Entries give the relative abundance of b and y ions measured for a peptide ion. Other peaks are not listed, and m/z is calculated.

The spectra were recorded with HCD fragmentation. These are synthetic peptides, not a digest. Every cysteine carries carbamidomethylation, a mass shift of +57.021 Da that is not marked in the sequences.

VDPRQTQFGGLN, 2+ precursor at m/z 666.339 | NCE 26
mz 133.061 abund 25 "y_1";
mz 215.103 abund 49 "b_2";
mz 246.145 abund 21 "y_2";
mz 303.166 abund 8 "y_3";
mz 360.188 abund 20 "y_4";
mz 413.214 abund 8 "b_7++";
mz 468.257 abund 12 "b_4";
mz 486.749 abund 11 "b_8++";
mz 507.256 abund 32 "y_5";
mz 515.259 abund 17 "b_9++";
mz 543.770 abund 87 "b_10++";
mz 559.291 abund 94 "y_10++";
mz 596.315 abund 12 "b_5";
mz 600.312 abund 37 "b_11++";
mz 635.315 abund 6 "y_6";
mz 697.363 abund 18 "b_6";
mz 736.362 abund 5 "y_7";
mz 825.421 abund 88 "b_7";
mz 864.421 abund 4 "y_8";
mz 972.490 abund 75 "b_8";
mz 1029.511 abund 31 "b_9";
mz 1086.533 abund 100 "b_10";
mz 1117.575 abund 45 "y_10";
mz 1199.617 abund 15 "b_11";
mz 1232.602 abund 5 "y_11"

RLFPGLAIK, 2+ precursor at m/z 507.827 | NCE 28
mz 147.113 abund 42 "y_1";
mz 260.197 abund 21 "y_2";
mz 270.192 abund 1 "b_2";
mz 331.234 abund 9 "y_3";
mz 342.713 abund 8 "b_6++";
mz 378.232 abund 10 "b_7++";
mz 417.261 abund 6 "b_3";
mz 444.318 abund 1 "y_4";
mz 501.340 abund 1 "y_5";
mz 571.335 abund 17 "b_5";
mz 598.392 abund 5 "y_6";
mz 684.419 abund 33 "b_6";
mz 745.461 abund 2 "y_7";
mz 755.456 abund 100 "b_7";
mz 858.545 abund 2 "y_8";
mz 868.540 abund 52 "b_8"

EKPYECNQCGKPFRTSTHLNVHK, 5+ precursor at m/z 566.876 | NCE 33
mz 147.113 abund 36 "y_1";
mz 258.145 abund 8 "b_2";
mz 284.172 abund 37 "y_2";
mz 305.687 abund 5 "y_5++";
mz 383.240 abund 7 "y_3";
mz 479.597 abund 28 "y_12+++";
mz 497.283 abund 13 "y_4";
mz 518.261 abund 6 "b_4";
mz 541.302 abund 14 "y_14+++";
mz 594.646 abund 37 "y_15+++";
mz 610.367 abund 18 "y_5";
mz 675.346 abund 11 "y_17+++";
mz 718.891 abund 100 "y_12++";
mz 728.690 abund 18 "y_18+++";
mz 771.704 abund 26 "y_19+++";
mz 811.450 abund 12 "y_14++";
mz 816.711 abund 8 "b_20+++";
mz 826.058 abund 33 "y_20+++";
mz 891.465 abund 22 "y_15++"

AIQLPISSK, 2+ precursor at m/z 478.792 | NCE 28
mz 147.113 abund 7 "y_1";
mz 185.128 abund 31 "b_2";
mz 234.145 abund 3 "y_2";
mz 266.160 abund 18 "y_5++";
mz 313.187 abund 40 "b_3";
mz 321.177 abund 21 "y_3";
mz 386.732 abund 5 "y_7++";
mz 426.271 abund 3 "b_4";
mz 434.261 abund 4 "y_4";
mz 443.274 abund 3 "y_8++";
mz 523.324 abund 1 "b_5";
mz 531.314 abund 100 "y_5";
mz 644.398 abund 58 "y_6";
mz 772.456 abund 81 "y_7"

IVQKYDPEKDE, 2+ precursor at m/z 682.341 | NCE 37
mz 148.060 abund 4 "y_1";
mz 213.160 abund 25 "b_2";
mz 263.087 abund 12 "y_2";
mz 341.218 abund 15 "b_3";
mz 391.182 abund 48 "y_3";
mz 469.313 abund 3 "b_4";
mz 512.235 abund 3 "y_8++";
mz 520.225 abund 7 "y_4";
mz 576.264 abund 1 "y_9++";
mz 608.814 abund 2 "b_10++";
mz 617.278 abund 100 "y_5";
mz 625.799 abund 1 "y_10++";
mz 632.377 abund 7 "b_5";
mz 732.305 abund 10 "y_6";
mz 747.404 abund 17 "b_6";
mz 844.456 abund 1 "b_7";
mz 895.368 abund 9 "y_7";
mz 973.499 abund 5 "b_8";
mz 1023.463 abund 15 "y_8";
mz 1151.521 abund 5 "y_9";
mz 1250.590 abund 3 "y_10"

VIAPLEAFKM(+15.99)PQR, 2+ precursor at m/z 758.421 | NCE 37
mz 175.119 abund 51 "y_1";
mz 213.160 abund 100 "b_2";
mz 284.197 abund 13 "b_3";
mz 303.178 abund 7 "y_2";
mz 381.250 abund 6 "b_4";
mz 400.230 abund 46 "y_3";
mz 411.718 abund 5 "y_6++";
mz 447.237 abund 4 "y_7++";
mz 511.758 abund 11 "y_8++";
mz 547.266 abund 22 "y_4";
mz 568.300 abund 16 "y_9++";
mz 616.826 abund 47 "y_10++";
mz 652.345 abund 15 "y_11++";
mz 675.361 abund 21 "y_5";
mz 694.413 abund 5 "b_7";
mz 822.429 abund 24 "y_6";
mz 893.466 abund 35 "y_7";
mz 1022.509 abund 39 "y_8";
mz 1135.593 abund 13 "y_9";
mz 1232.646 abund 23 "y_10";
mz 1303.683 abund 7 "y_11"

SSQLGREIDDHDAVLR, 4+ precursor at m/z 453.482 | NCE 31
mz 175.071 abund 26 "b_2";
mz 175.119 abund 24 "y_1";
mz 288.203 abund 11 "y_2";
mz 303.130 abund 4 "b_3";
mz 355.701 abund 39 "y_6++";
mz 387.271 abund 20 "y_3";
mz 413.214 abund 64 "y_7++";
mz 416.214 abund 4 "b_4";
mz 458.309 abund 72 "y_4";
mz 465.904 abund 40 "y_12+++";
mz 470.728 abund 9 "y_8++";
mz 503.599 abund 65 "y_13+++";
mz 527.270 abund 8 "y_9++";
mz 546.285 abund 40 "y_14+++";
mz 573.336 abund 100 "y_5";
mz 575.296 abund 46 "y_15+++";
mz 591.791 abund 3 "y_10++";
mz 698.352 abund 17 "y_12++";
mz 710.394 abund 9 "y_6";
mz 754.894 abund 20 "y_13++";
mz 825.421 abund 4 "y_7";
mz 940.448 abund 5 "y_8"

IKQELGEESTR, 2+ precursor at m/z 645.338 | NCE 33
mz 175.119 abund 5 "y_1";
mz 242.186 abund 26 "b_2";
mz 276.167 abund 2 "y_2";
mz 363.199 abund 8 "y_3";
mz 370.245 abund 18 "b_3";
mz 396.198 abund 3 "y_7++";
mz 464.243 abund 1 "b_8++";
mz 492.241 abund 12 "y_4";
mz 499.287 abund 7 "b_4";
mz 524.749 abund 2 "y_9++";
mz 588.796 abund 53 "y_10++";
mz 612.372 abund 4 "b_5";
mz 621.284 abund 6 "y_5";
mz 669.393 abund 1 "b_6";
mz 678.305 abund 53 "y_6";
mz 791.389 abund 40 "y_7";
mz 798.436 abund 1 "b_7";
mz 920.432 abund 51 "y_8";
mz 1048.491 abund 100 "y_9";
mz 1176.585 abund 2 "y_10"

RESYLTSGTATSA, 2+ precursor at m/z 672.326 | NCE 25
mz 177.087 abund 84 "y_2";
mz 278.135 abund 50 "y_3";
mz 286.151 abund 3 "b_2";
mz 349.172 abund 11 "y_4";
mz 447.719 abund 4 "b_8++";
mz 450.219 abund 4 "y_5";
mz 498.243 abund 40 "b_9++";
mz 507.241 abund 5 "y_6";
mz 533.762 abund 22 "b_10++";
mz 536.246 abund 14 "b_4";
mz 584.286 abund 69 "b_11++";
mz 594.273 abund 12 "y_7";
mz 627.802 abund 17 "b_12++";
mz 649.330 abund 58 "b_5";
mz 695.321 abund 11 "y_8";
mz 750.378 abund 48 "b_6";
mz 808.405 abund 3 "y_9";
mz 837.410 abund 25 "b_7";
mz 894.432 abund 22 "b_8";
mz 995.479 abund 47 "b_9";
mz 1066.516 abund 100 "b_10";
mz 1167.564 abund 58 "b_11"

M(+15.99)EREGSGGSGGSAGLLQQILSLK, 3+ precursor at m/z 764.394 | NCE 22
mz 147.113 abund 20 "y_1";
mz 260.197 abund 14 "y_2";
mz 277.085 abund 1 "b_2";
mz 347.229 abund 100 "y_3";
mz 410.666 abund 1 "b_8++";
mz 415.261 abund 6 "y_7++";
mz 433.186 abund 1 "b_3";
mz 454.182 abund 3 "b_9++";
mz 460.313 abund 32 "y_4";
mz 471.803 abund 13 "y_8++";
mz 482.693 abund 4 "b_10++";
mz 511.204 abund 12 "b_11++";
mz 528.345 abund 6 "y_9++";
mz 554.720 abund 23 "b_12++";
mz 556.856 abund 9 "y_10++";
mz 562.229 abund 1 "b_4";
mz 573.397 abund 16 "y_5";
mz 590.238 abund 23 "b_13++";
mz 592.374 abund 10 "y_11++";
mz 618.749 abund 49 "b_14++";
mz 619.250 abund 25 "b_5";
mz 635.890 abund 4 "y_12++";
mz 664.401 abund 2 "y_13++";
mz 675.291 abund 58 "b_15++";
mz 692.912 abund 3 "y_14++";
mz 701.456 abund 27 "y_6";
mz 706.282 abund 3 "b_6";
mz 731.833 abund 34 "b_16++";
mz 736.428 abund 1 "y_15++";
mz 763.304 abund 2 "b_7";
mz 793.449 abund 1 "y_17++";
mz 795.862 abund 16 "b_17++";
mz 820.325 abund 4 "b_8";
mz 829.514 abund 61 "y_7";
mz 859.892 abund 26 "b_18++";
mz 916.434 abund 37 "b_19++";
mz 942.598 abund 56 "y_8";
mz 972.976 abund 35 "b_20++";
mz 1016.492 abund 6 "b_21++";
mz 1021.400 abund 6 "b_11";
mz 1055.682 abund 10 "y_9";
mz 1073.034 abund 4 "b_22++";
mz 1108.432 abund 7 "b_12";
mz 1112.704 abund 43 "y_10";
mz 1179.469 abund 9 "b_13";
mz 1183.741 abund 10 "y_11";
mz 1236.491 abund 9 "b_14";
mz 1270.773 abund 2 "y_12";
mz 1327.794 abund 2 "y_13";
mz 1349.575 abund 7 "b_15";
mz 1384.816 abund 1 "y_14";
mz 1462.659 abund 5 "b_16";
mz 1590.718 abund 1 "b_17"

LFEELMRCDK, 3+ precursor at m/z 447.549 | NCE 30
mz 147.113 abund 47 "y_1";
mz 261.160 abund 18 "b_2";
mz 411.702 abund 10 "y_6++";
mz 476.223 abund 17 "y_7++";
mz 540.744 abund 70 "y_8++";
mz 578.271 abund 6 "y_4";
mz 614.278 abund 100 "y_9++";
mz 709.312 abund 9 "y_5";
mz 822.396 abund 9 "y_6";
mz 951.439 abund 6 "y_7"

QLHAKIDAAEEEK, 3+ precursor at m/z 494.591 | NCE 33
mz 147.113 abund 58 "y_1";
mz 242.150 abund 10 "b_2";
mz 276.155 abund 71 "y_2";
mz 289.674 abund 2 "b_5++";
mz 303.142 abund 4 "y_5++";
mz 379.209 abund 12 "b_3";
mz 403.730 abund 3 "b_7++";
mz 405.198 abund 23 "y_3";
mz 516.764 abund 20 "y_9++";
mz 534.241 abund 44 "y_4";
mz 539.288 abund 3 "b_10++";
mz 552.283 abund 32 "y_10++";
mz 578.341 abund 5 "b_5";
mz 605.278 abund 72 "y_5";
mz 620.812 abund 92 "y_11++";
mz 668.331 abund 3 "b_12++";
mz 676.315 abund 90 "y_6";
mz 691.425 abund 2 "b_6";
mz 791.342 abund 100 "y_7";
mz 877.489 abund 2 "b_8";
mz 904.426 abund 41 "y_8";
mz 1032.521 abund 21 "y_9";
mz 1103.558 abund 11 "y_10"

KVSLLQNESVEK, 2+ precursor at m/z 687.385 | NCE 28
mz 147.113 abund 19 "y_1";
mz 228.171 abund 18 "b_2";
mz 276.155 abund 21 "y_2";
mz 315.203 abund 6 "b_3";
mz 375.224 abund 6 "y_3";
mz 428.287 abund 9 "b_4";
mz 456.761 abund 1 "b_8++";
mz 462.256 abund 16 "y_4";
mz 473.746 abund 2 "y_8++";
mz 500.277 abund 2 "b_9++";
mz 541.371 abund 11 "b_5";
mz 573.804 abund 1 "y_10++";
mz 591.298 abund 6 "y_5";
mz 614.333 abund 1 "b_11++";
mz 623.338 abund 2 "y_11++";
mz 669.429 abund 6 "b_6";
mz 705.341 abund 21 "y_6";
mz 783.472 abund 3 "b_7";
mz 833.400 abund 31 "y_7";
mz 912.515 abund 8 "b_8";
mz 946.484 abund 37 "y_8";
mz 999.547 abund 7 "b_9";
mz 1059.568 abund 16 "y_9";
mz 1098.615 abund 13 "b_10";
mz 1146.600 abund 100 "y_10";
mz 1227.658 abund 15 "b_11";
mz 1245.668 abund 30 "y_11"

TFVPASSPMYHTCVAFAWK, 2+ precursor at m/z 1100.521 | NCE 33
mz 147.113 abund 9 "y_1";
mz 249.123 abund 100 "b_2";
mz 333.192 abund 25 "y_2";
mz 348.192 abund 7 "b_3";
mz 404.229 abund 11 "y_3";
mz 551.298 abund 7 "y_4";
mz 622.335 abund 10 "y_5";
mz 755.852 abund 28 "y_12++";
mz 842.884 abund 7 "y_14++";
mz 926.929 abund 59 "y_16++";
mz 976.463 abund 6 "y_17++";
mz 982.482 abund 9 "y_8";
mz 1119.540 abund 25 "y_9";
mz 1510.697 abund 8 "y_12"